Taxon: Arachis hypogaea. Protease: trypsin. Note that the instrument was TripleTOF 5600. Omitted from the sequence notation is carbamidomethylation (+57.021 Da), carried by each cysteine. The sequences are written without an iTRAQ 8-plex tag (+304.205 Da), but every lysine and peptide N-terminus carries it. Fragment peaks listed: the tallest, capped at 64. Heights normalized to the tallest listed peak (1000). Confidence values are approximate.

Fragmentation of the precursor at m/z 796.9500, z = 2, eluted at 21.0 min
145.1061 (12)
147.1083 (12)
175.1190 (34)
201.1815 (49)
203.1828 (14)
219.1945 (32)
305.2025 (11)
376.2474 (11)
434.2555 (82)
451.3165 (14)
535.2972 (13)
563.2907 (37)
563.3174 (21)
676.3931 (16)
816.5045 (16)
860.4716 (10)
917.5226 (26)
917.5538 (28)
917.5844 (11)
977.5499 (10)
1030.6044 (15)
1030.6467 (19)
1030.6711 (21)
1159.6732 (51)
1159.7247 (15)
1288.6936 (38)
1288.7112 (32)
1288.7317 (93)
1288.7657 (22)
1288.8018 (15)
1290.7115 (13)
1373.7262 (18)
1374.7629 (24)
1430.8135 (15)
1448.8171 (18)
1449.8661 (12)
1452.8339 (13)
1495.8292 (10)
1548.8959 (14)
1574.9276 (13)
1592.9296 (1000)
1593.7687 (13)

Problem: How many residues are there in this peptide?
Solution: 11 residues long.

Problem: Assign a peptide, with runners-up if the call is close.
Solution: EEITTVQTIVR
ID confidence: high

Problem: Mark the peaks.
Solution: 175.1190 is y1 | 434.2555 is b1 | 535.2972 is a2 | 563.2907 is b2 | 676.3931 is b3 | 816.5045 is y7 | 860.4716 is b5-18 | 917.5538 is y8 | 977.5499 is b6 | 1159.6732 is y10 | 1592.9296 is p

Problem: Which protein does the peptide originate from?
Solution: Amine oxidase (Ahy_A01g000871, A0A445ELD2), residues 41 to 51 (other genes whose proteins hold it: 1).

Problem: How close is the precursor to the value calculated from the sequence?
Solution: The calculated m/z equals 796.9617; accordingly, the error equals -14.6 ppm.

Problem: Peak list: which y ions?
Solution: y1, y7, y8 and y10.